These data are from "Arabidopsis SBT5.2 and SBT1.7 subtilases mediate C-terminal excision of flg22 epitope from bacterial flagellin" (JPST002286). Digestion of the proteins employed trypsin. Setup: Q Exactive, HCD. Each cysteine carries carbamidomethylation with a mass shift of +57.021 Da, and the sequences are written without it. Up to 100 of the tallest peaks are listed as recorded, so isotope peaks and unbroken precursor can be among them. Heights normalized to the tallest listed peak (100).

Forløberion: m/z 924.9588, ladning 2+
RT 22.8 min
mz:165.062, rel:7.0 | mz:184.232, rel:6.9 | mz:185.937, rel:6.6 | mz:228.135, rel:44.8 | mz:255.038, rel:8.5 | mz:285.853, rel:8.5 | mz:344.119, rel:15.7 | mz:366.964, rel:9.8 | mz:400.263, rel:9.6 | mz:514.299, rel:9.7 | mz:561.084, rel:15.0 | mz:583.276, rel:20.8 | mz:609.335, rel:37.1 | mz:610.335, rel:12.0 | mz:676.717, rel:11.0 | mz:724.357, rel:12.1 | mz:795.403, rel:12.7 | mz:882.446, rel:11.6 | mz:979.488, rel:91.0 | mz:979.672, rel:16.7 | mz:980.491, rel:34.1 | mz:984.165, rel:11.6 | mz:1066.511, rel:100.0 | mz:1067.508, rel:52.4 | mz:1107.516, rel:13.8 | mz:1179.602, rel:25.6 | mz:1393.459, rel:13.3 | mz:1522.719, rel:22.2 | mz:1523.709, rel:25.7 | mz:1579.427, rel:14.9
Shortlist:
- LNVGGNDISPSADTGLYR (99%)
Formula: C78H125N23O29; Error: +0.9 ppm; Bonds covered: 9 of 17; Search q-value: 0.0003; Precursor neutral mass: 1847.903 Da
Fragment matches: y5 (609.335), y6 (724.357), y7 (795.403), y8 (882.446), y9 (979.488), y10 (1066.511), y11 (1179.602), y15 (1522.719), b2 (228.135), internal GGND (344.119), y5 iso1 (610.335), y9 iso1 (980.491), y10 iso1 (1067.508)